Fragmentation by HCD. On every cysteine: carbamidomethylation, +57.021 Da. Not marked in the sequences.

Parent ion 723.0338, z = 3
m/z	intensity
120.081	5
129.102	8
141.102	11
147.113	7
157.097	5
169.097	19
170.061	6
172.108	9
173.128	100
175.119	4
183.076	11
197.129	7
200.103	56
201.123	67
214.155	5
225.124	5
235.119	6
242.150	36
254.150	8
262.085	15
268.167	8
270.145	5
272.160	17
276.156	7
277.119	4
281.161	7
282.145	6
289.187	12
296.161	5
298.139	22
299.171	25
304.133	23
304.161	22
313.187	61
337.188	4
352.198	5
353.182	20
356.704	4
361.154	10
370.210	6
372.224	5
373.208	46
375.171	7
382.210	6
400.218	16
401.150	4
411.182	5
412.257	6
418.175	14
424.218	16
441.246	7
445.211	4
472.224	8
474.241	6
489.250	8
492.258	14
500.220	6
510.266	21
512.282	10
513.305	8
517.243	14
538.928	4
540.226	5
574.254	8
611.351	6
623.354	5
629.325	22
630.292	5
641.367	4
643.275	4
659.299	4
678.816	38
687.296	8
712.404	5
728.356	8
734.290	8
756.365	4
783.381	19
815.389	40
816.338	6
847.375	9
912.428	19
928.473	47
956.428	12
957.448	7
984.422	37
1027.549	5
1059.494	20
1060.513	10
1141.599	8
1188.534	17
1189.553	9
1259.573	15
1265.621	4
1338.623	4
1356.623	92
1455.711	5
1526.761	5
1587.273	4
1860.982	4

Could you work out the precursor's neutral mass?
2166.080 Da, the result of (m/z minus 1.00728) times 3.

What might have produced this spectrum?
SLAQLQAVPAEFECIHPEK, probability 99%

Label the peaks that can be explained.
120.081 = Imm-F, 129.102 = y1-18, 141.102 = internal PA-28, 147.113 = y1, 169.097 = internal PA, 172.108 = internal AQ-28, 173.128 = a2, 197.129 = internal VP, 200.103 = internal AQ, 201.123 = b2, 214.155 = internal QL-28, 235.119 = internal HP, 242.150 = internal QL, 254.150 = b3-18, 268.167 = internal AVP, 272.160 = b3, 276.156 = y2, 277.119 = internal EF, 298.139 = internal PAE, 299.171 = internal QAV, 313.187 = internal LAQ, 370.210 = internal QLQ, 372.224 = a4, 373.208 = y3, 382.210 = b4-18, 400.218 = b4, 411.182 = internal CIH, 412.257 = internal LQAV, 441.246 = internal AQLQ, 445.211 = internal PAEF, 492.258 = y4-18, 510.266 = y4, 513.305 = b5, 540.226 = internal ECIH, 574.254 = internal PAEFE, 623.354 = y5, 630.292 = y10^2, 641.367 = b6, 678.816 = y11^2, 712.404 = b7, 728.356 = y12^2, 783.381 = y6, 912.428 = y7, 1059.494 = y8, 1188.534 = y9, 1259.573 = y10, 1338.623 = y11-18, 1356.623 = y11, 1455.711 = y12

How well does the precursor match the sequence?
The calculated m/z comes out at 723.0333, for an error of +0.8 ppm.

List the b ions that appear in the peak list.
b2, b3, b4, b5, b6 and b7.